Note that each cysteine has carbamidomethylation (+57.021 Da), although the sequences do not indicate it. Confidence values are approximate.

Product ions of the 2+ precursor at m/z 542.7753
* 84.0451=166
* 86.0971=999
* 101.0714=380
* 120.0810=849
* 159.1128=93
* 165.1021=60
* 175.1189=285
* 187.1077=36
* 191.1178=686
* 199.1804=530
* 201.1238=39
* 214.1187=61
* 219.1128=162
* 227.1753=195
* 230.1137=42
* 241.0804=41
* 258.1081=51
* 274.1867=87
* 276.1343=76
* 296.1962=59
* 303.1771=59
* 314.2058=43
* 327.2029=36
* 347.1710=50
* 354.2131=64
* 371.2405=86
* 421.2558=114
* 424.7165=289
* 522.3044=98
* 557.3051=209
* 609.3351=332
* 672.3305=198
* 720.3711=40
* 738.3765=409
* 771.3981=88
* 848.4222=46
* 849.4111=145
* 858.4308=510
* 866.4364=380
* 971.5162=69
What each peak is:
  120.0810 immonium F
  191.1178 a(2)
  738.3765 y(6)
  101.0714 immonium Q
  866.4364 y(7)
  609.3351 y(5)
  424.7165 y(7)-H2O^2
  175.1189 y(1)
  84.0451 immonium E-H2O
  219.1128 b(2)
  849.4111 y(7)-NH3
  421.2558 y(3)
  522.3044 y(4)
  274.1867 y(2)
  276.1343 internal FQ
  258.1081 internal QE
  347.1710 b(3)
  848.4222 y(7)-H2O
  230.1137 internal QE-CO
  720.3711 y(6)-H2O
Possible identities: {"AFQESTFVR": "almost certain, 99%"}
PTMs: none | Elemental formula: C49H73N13O15 | Precursor error: +1.0 ppm | Matched intensity: 57% | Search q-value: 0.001 | Protein: Hydrolase, alpha/beta fold family (MXAN_0201, Q1DFU0) | Position in protein: 201-209 | Observed mass: 1083.536 Da

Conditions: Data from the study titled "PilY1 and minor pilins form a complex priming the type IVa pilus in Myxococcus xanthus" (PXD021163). Species: Myxococcus xanthus DK 1622. The sample was digested using trypsin. These spectra were measured on Q Exactive.